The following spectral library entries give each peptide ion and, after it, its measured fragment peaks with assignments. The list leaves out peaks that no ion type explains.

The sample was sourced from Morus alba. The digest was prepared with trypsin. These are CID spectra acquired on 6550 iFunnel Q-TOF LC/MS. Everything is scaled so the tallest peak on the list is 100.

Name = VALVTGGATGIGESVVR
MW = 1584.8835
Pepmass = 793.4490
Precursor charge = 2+
Ion m/z        rel. int. [%]  assignment
1294.684       10             b15-H2O
1203.632       63             y13
1102.579       64             y12
1045.565       15             y11
940.546        11             b11
917.494        28             y9
816.459        14             y8
784.438        26             precursor-H2O^2
669.392        11             b8
651.854        29             y14^2
646.353        31             y6
602.318        13             y13^2
523.319        13             b6-H2O
484.309        12             b5
466.305        30             b5-H2O
460.293        15             y4
383.265        35             b4
355.269        16             a4
284.196        100            b3
274.185        22             y2
171.110        10             b2
143.115        11             a2
86.094         32             imm(L/I)
//
Estimated confidence: 99%

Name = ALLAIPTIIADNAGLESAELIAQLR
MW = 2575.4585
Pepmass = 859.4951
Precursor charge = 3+
Ion m/z        rel. int. [%]  assignment
1129.620       8              y10
1048.072       37             y20^2
1000.575       11             y9
940.017        7              y18-H2O^2
913.540        9              y8
842.507        16             y7
713.463        11             y6
600.377        12             y5
487.301        23             y4
482.337        19             b5
454.337        8              a5
416.261        16             y3
369.246        100            b4
298.210        39             b3
288.205        10             y2
185.128        17             b2
86.096         40             imm(L/I)
70.064         7              imm(P)
//
Estimated confidence: 99%